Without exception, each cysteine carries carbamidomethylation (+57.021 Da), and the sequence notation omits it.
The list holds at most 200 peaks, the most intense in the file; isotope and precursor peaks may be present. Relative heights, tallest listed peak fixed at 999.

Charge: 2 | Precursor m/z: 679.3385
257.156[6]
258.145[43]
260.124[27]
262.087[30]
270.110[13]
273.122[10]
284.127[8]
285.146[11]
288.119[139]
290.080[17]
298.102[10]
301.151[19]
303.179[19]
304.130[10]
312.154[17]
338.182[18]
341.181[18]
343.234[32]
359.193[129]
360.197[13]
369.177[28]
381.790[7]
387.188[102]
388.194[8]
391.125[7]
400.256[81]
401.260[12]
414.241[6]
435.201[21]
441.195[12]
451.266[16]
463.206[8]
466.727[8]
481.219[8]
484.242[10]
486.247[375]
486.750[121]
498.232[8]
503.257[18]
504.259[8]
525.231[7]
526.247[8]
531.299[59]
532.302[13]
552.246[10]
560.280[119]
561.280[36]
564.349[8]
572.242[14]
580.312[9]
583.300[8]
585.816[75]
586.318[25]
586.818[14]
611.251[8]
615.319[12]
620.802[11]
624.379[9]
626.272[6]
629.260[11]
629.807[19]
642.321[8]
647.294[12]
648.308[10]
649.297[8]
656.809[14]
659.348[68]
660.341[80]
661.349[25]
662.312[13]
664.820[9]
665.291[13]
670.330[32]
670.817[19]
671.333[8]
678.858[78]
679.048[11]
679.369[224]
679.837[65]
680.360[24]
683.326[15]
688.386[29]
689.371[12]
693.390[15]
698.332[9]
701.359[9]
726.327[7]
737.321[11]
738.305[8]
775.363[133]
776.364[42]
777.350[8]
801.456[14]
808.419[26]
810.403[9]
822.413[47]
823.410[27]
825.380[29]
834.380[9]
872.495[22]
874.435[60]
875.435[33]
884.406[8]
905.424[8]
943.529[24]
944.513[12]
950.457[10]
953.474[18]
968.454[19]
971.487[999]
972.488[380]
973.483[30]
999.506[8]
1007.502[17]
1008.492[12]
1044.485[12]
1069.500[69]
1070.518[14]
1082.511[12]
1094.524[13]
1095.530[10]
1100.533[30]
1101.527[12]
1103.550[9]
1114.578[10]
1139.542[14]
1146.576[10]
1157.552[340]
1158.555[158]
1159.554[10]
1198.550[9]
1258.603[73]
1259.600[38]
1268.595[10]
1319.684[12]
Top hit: VTGEPVDEMGPVK, very high
Modified residues: none
Formula: C58H96N14O21S
Theoretical neutral mass: 1356.6595 Da
Matched intensity: 67%
Cleavages seen: 10 of 12
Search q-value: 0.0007
Source protein: ATP synthase subunit beta (atpD, Q1CX36)
Residues: 101-113
Organism: Myxococcus xanthus
Precursor neutral mass: 1356.662 Da
Annotated peaks: y3 (343.23); y4 (400.26); y5 (531.30); y6 (660.34); y7 (775.36); y8 (874.44); y9 (971.49); y9^2 (486.25); y10 (1100.53); y11 (1157.55); y12 (1258.60); y12^2 (629.81); b3 (258.15); b4 (387.19); b5 (484.24); b7 (698.33); y9-H2O (953.47); y10-H2O (1082.51); y11-H2O (1139.54); y12-H2O^2 (620.80); b4-H2O (369.18); a4 (359.19); precursor-H2O^2 (670.33); int(TGE-H2O) (270.11); int(TGE) (288.12); int(PVD) (312.15); int(PVDEM) (572.24); int(PVDEMG) (629.26); a4+i (360.20); b4+i (388.19); y4+i (401.26); y9^2+i (486.75); y5+i (532.30); y6+i (661.35); y7+i (776.36); y8+i (875.44); y9+i (972.49); y9+2i (973.48); y10+i (1101.53); y11+i (1158.56); y11+2i (1159.55); y12+i (1259.60)

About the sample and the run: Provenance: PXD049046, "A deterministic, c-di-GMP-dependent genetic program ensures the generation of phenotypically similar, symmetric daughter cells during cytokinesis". Origin (species): Myxococcus xanthus. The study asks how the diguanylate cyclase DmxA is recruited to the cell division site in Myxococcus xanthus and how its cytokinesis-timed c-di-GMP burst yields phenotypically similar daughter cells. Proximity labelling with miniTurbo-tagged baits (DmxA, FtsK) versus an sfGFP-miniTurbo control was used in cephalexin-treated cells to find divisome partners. Recorded for this sample: material: cells; treatment: biotin 100 µM and cephalexin 35 µg/ml; time: 4 h; medium: 1% CTT liquid medium; extract: streptavidin enrichment of biotinylated proteins, on-bead tryptic digest. Proteolysis was carried out with trypsin. Spectra from Orbitrap Exploris 480, fragmentation method HCD.